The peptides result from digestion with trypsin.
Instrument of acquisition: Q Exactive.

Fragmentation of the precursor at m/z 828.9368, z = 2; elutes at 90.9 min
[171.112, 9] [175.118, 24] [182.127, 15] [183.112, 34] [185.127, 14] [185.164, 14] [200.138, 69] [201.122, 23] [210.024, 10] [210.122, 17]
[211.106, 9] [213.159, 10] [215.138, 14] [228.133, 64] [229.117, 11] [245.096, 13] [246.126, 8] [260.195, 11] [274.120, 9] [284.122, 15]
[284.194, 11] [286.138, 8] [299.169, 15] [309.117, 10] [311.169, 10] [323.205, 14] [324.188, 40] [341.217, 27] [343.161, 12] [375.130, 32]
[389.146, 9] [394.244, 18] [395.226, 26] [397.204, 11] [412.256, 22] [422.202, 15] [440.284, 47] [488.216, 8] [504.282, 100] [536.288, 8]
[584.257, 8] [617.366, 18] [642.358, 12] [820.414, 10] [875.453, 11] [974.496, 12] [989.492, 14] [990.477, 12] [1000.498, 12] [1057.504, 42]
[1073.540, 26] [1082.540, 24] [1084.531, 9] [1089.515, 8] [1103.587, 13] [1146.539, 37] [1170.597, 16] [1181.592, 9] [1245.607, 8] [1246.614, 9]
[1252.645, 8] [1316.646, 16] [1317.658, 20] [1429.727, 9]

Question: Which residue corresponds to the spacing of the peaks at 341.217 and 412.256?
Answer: The gap equals 71.039 and corresponds to alanine (A), which has a residue mass of 71.037.

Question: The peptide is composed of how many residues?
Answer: Number of residues: 16.

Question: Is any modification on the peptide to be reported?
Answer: Yes: oxidation on M14.

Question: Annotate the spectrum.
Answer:
171.112,internal-AV
185.127,internal-IA
185.164,internal-VI-CO
200.138,a2
201.122,internal-DI-CO
210.122,b2-H2O
211.106,b2-NH3
213.159,internal-VI
228.133,b2
229.117,internal-DI
245.096,internal-PM[+15.9949]
260.195,y2
284.194,internal-VIA
323.205,b3-H2O
324.188,b3-NH3
341.217,b3
343.161,internal-NDI
394.244,b4-H2O
395.226,b4-NH3
412.256,b4
440.284,y4-CH4SO
504.282,y4
617.366,y5
820.414,p-NH3^2
974.496,y9
1082.540,y11-CH4SO
1089.515,y10
1146.539,y11
1245.607,y12
1246.614,y12+i
1252.645,y13-CH4SO
1316.646,y13
1317.658,y13+i
1429.727,y14

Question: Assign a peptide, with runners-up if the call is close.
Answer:
1. QVIAVGDGANDIPM[+15.9949]LK	high